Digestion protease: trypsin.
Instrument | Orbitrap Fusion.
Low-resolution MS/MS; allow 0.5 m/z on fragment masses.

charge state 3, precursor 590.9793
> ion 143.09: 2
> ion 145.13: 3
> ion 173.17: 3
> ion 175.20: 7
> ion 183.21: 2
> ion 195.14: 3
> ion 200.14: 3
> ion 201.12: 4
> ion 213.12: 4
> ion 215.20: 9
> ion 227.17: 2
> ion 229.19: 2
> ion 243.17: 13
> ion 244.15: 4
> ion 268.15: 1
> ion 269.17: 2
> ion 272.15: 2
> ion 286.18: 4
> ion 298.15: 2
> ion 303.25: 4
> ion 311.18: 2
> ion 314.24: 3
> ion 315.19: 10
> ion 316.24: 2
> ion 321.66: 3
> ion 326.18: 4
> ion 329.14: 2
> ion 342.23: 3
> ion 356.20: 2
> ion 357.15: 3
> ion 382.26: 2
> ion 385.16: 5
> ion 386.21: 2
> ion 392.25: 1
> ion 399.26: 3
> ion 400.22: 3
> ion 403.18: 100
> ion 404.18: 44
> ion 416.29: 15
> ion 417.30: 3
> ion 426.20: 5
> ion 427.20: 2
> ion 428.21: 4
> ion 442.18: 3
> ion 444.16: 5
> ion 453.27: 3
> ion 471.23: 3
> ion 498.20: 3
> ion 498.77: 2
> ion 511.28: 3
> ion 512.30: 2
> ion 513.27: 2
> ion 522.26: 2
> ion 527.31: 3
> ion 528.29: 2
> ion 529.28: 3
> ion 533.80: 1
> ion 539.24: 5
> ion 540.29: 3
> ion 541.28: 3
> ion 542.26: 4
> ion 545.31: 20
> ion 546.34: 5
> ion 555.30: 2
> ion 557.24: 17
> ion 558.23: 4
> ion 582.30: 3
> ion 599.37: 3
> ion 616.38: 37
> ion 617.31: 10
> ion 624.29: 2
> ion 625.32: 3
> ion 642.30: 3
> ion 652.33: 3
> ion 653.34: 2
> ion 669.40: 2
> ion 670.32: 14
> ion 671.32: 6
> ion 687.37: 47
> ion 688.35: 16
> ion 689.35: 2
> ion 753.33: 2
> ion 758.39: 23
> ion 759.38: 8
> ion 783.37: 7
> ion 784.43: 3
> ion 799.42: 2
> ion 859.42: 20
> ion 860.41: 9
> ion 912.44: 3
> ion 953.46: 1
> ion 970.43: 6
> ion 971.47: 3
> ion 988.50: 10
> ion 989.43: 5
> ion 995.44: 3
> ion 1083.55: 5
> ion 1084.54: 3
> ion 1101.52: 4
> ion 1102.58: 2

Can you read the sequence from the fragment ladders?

Precursor at m/z 590.9793 and 3+, hence neutral mass 1769.916 Da.

y ions: C-terminus first, starting mass water plus a proton (19.018):
y1 175.20: +156.18 = R
y2 303.25: +128.05 = K/Q
y3 416.29: +113.04 = L/I
y4 545.31: +129.02 = E
y5 616.38: +71.07 = A
y6 687.37: +70.99 = A
y7 758.39: +71.02 = A
y8 859.42: +101.03 = T
y9 988.50: +129.08 = E
y10 1101.52: +113.02 = L/I
Going from the last y ion to the whole peptide (MH+): 669.40 = a stretch of undetermined residues

The b series is read from the N-terminus and starts from a proton (1.007):
b2 243.17: +242.16 = tentatively E + L/I, or K/Q + N, order unknown
b3 314.24: +71.07 = A
b4 442.18: +127.94 = K/Q
b5 557.24: +115.06 = D
b6 670.32: +113.08 = L/I
b7 783.37: +113.05 = L/I
b8 912.44: +129.07 = E

Putting the steps together: {242.16}A(K/Q)DLLETAAAEL(K/Q)R. This is not a full sequence. Mass does not tell L from I, so L stands for either.

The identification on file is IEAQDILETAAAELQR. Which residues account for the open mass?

The gap of 242.16 is IE, calculated 242.127.
Calculated mass 1769.916 Da; observed 1769.916 Da.

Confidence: very strong
Fragment assignments:
175.20 y1
303.25 y2
416.29 y3
545.31 y4
616.38 y5
687.37 y6
758.39 y7
859.42 y8
988.50 y9
1101.52 y10
243.17 b2
314.24 b3
442.18 b4
557.24 b5
670.32 b6
783.37 b7
912.44 b8
399.26 y3-NH3
527.31 y4-H2O
539.24 b5-H2O
652.33 b6-H2O
215.20 a2
417.30 y3 13C
546.34 y4 13C
558.23 b5 13C
617.31 y5 13C
671.32 b6 13C
688.35 y6 13C
759.38 y7 13C
784.43 b7 13C
860.41 y8 13C
989.43 y9 13C
1102.58 y10 13C